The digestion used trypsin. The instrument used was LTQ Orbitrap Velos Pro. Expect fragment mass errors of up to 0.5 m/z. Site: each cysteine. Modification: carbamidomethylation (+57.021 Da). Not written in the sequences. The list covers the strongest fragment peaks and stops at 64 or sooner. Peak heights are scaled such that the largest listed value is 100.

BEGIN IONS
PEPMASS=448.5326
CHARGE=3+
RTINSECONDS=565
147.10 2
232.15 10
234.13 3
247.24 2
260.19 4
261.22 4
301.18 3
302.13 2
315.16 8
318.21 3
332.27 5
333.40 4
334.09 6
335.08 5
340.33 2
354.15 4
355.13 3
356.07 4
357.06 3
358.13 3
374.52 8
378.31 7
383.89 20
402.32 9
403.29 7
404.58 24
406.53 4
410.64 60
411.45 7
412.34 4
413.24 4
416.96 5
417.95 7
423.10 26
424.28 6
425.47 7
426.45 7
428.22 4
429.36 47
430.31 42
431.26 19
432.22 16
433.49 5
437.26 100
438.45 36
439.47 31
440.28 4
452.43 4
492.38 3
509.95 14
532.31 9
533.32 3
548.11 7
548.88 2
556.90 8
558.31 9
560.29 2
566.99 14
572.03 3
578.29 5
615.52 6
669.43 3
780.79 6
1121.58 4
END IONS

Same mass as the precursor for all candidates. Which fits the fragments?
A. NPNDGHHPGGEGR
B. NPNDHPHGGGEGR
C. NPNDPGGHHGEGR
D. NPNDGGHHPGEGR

Option: B; peptide: NPNDHPHGGGEGR. Series b and y, matched ions: 11 for A, 14 for B, 9 for C and 8 for D.

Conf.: almost certain
Fragment annotation: y2 at 232.15, y6 at 532.31, y7 at 669.43, y8(2+) at 383.89, y9(2+) at 452.43, y10(2+) at 509.95, y11(2+) at 566.99, y12(2+) at 615.52, y12(3+) at 410.64, b5 at 578.29, b10(2+) at 492.38, b11(2+) at 556.90, y12-18(3+) at 404.58, b4-18 at 423.10, b5-18 at 560.29, b4-18 M+1 at 424.28, y6 M+1 at 533.32